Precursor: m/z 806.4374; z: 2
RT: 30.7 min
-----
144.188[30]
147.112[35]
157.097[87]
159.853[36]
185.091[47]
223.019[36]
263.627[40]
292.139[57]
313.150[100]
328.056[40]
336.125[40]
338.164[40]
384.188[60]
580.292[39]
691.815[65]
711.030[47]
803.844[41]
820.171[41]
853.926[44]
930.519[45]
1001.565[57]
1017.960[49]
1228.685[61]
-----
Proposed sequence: (+26.02)-SAQANLANAKLEVEK 35%
Precursor neutral mass: 1610.860 Da
Explained peaks: 147.112 [y1]; 157.097 [a2]; 185.091 [b2]; 313.150 [b3]; 384.188 [b4]; 930.519 [y8]; 1001.565 [y9]; 1228.685 [y11]

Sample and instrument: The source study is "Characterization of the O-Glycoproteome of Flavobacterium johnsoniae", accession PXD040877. The sample comes from Flavobacterium johnsoniae UW101. Sample conditions: strain: UW101; extract: SDS-PAGE gel bands, trypsin digest. enzyme=trypsin. Which instrument? Orbitrap Fusion Lumos.